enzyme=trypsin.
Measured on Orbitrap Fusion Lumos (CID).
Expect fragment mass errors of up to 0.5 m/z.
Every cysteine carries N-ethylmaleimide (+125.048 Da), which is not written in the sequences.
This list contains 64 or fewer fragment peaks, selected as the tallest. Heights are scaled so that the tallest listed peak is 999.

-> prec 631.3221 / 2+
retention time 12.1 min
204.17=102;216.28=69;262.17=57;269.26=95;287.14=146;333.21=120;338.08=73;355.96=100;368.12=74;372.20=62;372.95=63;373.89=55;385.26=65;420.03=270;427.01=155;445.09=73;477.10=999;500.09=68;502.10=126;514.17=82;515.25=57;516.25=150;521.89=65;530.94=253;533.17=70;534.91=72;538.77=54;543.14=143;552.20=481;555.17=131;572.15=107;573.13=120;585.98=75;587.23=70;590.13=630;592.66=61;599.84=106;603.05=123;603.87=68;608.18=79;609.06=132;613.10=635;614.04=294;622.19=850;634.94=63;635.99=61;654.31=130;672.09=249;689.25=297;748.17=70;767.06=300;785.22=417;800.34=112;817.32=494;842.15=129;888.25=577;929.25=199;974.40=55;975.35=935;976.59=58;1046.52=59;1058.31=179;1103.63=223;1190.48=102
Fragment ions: y2 at 204.17, y3 at 333.21, y4 at 420.03, y5 at 477.10, y6 at 590.13, y7 at 689.25, y8 at 817.32, y9 at 888.25, y10 at 975.35, y11 at 1046.52, y12 2+ at 552.20, b6 at 445.09, b7 at 573.13, b8 at 672.09, b9 at 785.22, b10 at 842.15, b11 at 929.25, b12 at 1058.31, y6-H2O at 572.15, y8-NH3 at 800.34, y12-H2O 2+ at 543.14, b5-H2O at 355.96, b6-H2O at 427.01, b7-H2O at 555.17, parent-H2O 2+ at 622.19
Sequence: SAGASAQVLGSEGK
Confidence: 0.99
Lower-ranked matches: none in contention
Elemental formula: C51H88N16O21
Calculated mass: 1260.6310 Da
Precursor mass error: -1.1 ppm
Intensity explained: 64%
Bond coverage: 11 of 13
Measured neutral mass: 1260.630 Da
Stretches of unproven order: S1-A2, G13-K14